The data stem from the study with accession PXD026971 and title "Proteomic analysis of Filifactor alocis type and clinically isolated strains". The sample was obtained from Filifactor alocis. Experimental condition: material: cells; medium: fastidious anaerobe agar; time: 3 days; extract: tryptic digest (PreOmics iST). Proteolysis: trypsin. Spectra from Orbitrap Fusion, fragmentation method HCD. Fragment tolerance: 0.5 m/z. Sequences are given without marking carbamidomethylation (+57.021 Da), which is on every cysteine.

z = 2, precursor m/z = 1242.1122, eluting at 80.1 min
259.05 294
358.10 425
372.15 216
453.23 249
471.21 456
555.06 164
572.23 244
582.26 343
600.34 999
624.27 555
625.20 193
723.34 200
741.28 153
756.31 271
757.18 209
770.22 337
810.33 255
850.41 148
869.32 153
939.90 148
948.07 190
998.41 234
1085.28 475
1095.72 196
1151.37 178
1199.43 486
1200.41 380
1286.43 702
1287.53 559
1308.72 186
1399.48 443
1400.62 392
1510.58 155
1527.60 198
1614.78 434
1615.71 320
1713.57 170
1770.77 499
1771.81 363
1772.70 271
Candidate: EEVLEIGVSQISGGSSTSVGGYAEK (99%)
PTMs: none
Molecular formula: C105H171N27O42
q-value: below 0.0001
Source protein: Iron-only hydrogenase maturation rSAM protein HydG (hydG, D6GSQ0)
Protein positions: 329-353
Precursor neutral mass: 2482.210 Da
Stretches of unproven order: E5-I6, S16-T17, G20-K25
Peak assignments:
624.27  y(6)
723.34  y(7)
810.33  y(8)
998.41  y(10)
1085.28  y(11)
1199.43  y(13)
1286.43  y(14)
1399.48  y(15)
1527.60  y(16)
1614.78  y(17)
1713.57  y(18)
1770.77  y(19)
259.05  b(2)
358.10  b(3)
471.21  b(4)
770.22  b(7)
869.32  b(8)
1510.58  y(16)-NH3
453.23  b(4)-H2O
582.26  b(5)-H2O
572.23  a(5)
600.34  b(5) or y(13)++
625.20  y(6) 13C
1200.41  y(13) 13C
1287.53  y(14) 13C
1400.62  y(15) 13C
1615.71  y(17) 13C
1771.81  y(19) 13C